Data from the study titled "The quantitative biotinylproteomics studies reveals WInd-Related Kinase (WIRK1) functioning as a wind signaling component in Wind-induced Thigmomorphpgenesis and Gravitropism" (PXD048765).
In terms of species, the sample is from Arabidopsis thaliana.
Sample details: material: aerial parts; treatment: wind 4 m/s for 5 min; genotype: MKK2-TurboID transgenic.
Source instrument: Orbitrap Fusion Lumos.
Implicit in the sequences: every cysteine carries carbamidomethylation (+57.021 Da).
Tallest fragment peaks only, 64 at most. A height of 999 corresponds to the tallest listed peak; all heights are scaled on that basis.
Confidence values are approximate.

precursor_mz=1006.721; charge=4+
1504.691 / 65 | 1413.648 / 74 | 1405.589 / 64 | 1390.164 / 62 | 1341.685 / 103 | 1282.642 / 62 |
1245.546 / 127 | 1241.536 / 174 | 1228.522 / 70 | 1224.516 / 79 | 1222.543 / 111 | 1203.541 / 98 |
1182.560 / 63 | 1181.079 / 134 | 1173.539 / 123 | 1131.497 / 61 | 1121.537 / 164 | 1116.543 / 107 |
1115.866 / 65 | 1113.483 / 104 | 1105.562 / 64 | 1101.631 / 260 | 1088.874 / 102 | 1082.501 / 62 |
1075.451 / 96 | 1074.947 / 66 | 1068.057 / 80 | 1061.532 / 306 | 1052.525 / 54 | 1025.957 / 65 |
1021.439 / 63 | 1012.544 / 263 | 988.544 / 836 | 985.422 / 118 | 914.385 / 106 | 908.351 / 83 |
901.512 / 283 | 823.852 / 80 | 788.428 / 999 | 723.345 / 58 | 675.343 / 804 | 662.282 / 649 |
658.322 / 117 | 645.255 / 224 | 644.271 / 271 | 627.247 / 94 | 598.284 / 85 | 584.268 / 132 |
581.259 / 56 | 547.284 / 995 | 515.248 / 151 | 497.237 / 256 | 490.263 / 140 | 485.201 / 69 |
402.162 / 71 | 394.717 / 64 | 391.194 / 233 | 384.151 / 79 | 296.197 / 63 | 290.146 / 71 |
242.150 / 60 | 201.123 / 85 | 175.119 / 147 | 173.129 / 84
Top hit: unidentified
Precursor neutral mass: 4022.855 Da